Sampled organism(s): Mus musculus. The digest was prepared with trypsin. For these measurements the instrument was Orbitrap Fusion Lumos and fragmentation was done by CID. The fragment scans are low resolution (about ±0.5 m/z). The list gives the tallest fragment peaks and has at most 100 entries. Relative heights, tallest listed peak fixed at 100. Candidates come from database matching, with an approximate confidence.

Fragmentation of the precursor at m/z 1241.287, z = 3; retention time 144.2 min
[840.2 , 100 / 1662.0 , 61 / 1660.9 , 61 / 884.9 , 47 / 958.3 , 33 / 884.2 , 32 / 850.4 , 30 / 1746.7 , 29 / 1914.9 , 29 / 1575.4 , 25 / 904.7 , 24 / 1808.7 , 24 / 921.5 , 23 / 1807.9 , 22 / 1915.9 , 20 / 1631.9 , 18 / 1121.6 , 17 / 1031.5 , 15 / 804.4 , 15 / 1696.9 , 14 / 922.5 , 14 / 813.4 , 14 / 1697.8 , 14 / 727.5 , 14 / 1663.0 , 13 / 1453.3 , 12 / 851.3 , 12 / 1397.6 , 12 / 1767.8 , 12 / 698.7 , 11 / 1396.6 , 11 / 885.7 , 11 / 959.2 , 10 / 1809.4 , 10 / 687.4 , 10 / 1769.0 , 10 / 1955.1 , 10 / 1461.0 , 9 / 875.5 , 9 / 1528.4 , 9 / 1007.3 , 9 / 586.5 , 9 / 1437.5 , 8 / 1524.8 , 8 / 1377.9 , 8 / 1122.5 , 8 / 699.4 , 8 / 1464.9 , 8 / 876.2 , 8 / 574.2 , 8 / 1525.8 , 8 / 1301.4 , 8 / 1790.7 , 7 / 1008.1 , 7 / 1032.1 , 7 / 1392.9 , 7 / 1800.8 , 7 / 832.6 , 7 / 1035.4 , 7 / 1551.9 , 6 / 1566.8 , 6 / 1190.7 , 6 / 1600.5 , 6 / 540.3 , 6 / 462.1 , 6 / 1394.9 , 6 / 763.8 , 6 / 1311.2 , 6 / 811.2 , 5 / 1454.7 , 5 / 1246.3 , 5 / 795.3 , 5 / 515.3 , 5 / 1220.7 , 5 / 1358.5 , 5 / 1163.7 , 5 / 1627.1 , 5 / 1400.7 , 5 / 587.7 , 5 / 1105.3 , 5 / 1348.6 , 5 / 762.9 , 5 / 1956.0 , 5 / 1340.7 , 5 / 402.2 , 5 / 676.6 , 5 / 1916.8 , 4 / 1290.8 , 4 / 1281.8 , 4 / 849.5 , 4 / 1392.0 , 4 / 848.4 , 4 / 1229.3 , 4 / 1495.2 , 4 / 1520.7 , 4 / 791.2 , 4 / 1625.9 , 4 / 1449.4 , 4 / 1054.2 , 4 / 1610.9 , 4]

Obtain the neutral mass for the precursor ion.
Evaluating 3 × (m/z − 1.00728) gives 3720.839 Da.

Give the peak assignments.
574.2 (y5), 687.4 (y6 +L), 850.4 (y7 +Y), 921.5 (y8 +A), 1121.6 (y10 +SI), 1220.7 (y11 +V), 1660.9 (y15), 1807.9 (y16 +F), 904.7 (y16(2+)), 1955.1 (y17 +F), 1163.7 (y22(2+)), 402.2 (b2 +[+229.1629]-AT), 515.3 (b3 +I), 586.5 (b4 +A), 1007.3 (b7 +NM[+15.9949]C[+57.0215]), 1396.6 (b10 +PEY), 727.5 (b11(2+) +G), 1524.8 (b12 +A), 813.4 (b13(2+) +T), 1696.9 (b14 +A), 1767.8 (b15 +A), 884.9 (b15(2+)), 1914.9 (b16 +F), 958.3 (b16(2+)), 1031.5 (b17(2+) +F), 587.7 (b4 iso1), 851.3 (y7 iso1), 922.5 (y8 iso1), 1008.1 (b7 iso1), 1122.5 (y10 iso1), 1525.8 (b12 iso1), 1662.0 (y15 iso1), 1697.8 (b14 iso1), 1769.0 (b15 iso1), 1808.7 (y16 iso1), 1915.9 (b16 iso1), 1956.0 (y17 iso1)

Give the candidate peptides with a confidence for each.
[+229.1629]-ATIANM[+15.9949]C[+57.0215]PEYGATAAFFPVDEVSIAYLLQTGR 0.99

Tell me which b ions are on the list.
b2, b3, b4, b7, b10, b11, b12, b13, b14, b15, b16 and b17.